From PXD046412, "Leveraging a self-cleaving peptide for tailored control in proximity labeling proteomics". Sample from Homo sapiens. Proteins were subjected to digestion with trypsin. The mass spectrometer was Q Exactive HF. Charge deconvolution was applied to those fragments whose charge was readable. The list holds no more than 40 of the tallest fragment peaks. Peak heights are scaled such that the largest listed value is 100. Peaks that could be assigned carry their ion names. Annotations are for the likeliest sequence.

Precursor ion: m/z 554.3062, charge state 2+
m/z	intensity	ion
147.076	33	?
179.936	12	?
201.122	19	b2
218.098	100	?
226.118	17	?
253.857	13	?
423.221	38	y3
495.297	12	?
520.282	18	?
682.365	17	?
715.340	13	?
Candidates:
1) SLAVNISEFK, tentative, 60%